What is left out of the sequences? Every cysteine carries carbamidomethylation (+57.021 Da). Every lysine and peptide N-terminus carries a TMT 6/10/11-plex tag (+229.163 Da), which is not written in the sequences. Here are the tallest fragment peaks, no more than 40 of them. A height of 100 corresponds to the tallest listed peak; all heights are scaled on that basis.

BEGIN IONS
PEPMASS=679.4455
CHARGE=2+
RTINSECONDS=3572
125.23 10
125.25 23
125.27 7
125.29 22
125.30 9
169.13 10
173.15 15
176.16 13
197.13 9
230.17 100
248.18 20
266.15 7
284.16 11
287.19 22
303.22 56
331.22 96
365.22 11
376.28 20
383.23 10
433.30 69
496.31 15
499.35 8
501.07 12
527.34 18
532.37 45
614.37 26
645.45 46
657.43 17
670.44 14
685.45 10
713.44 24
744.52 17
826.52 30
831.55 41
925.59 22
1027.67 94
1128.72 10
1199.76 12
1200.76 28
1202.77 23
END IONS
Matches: {"TPVSVLVGK": "near certain, 99%"}
Modified residues: only the fixed ones | Calculated monoisotopic mass: 1356.8746 Da | Precursor mass error: +1.3 ppm | Share of listed intensity explained: 76% | Bond coverage: 7 of 8
Ions assigned: y1 = 376.28, y2 = 433.30, y3 = 532.37, y4 = 645.45, y5 = 744.52, y6 = 831.55, y8 = 1027.67, b1 = 331.22, b3 = 527.34, b4 = 614.37, b5 = 713.44, b6 = 826.52, b7 = 925.59, a1 = 303.22, a3 = 499.35, a5 = 685.45, p-H2O 2+ = 670.44, internal-PV-CO = 169.13, internal-PV = 197.13, internal-PVS-H2O = 266.15, internal-PVS = 284.16, internal-PVSV = 383.23, internal-PVSVL = 496.31, tag ion = 230.17

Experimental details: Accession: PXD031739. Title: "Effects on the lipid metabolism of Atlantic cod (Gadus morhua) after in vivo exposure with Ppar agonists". The sample was obtained from Gadus morhua. Recorded for this sample: material: liver. Proteins were proteolysed with trypsin. Instrument = Q Exactive; fragmentation = HCD.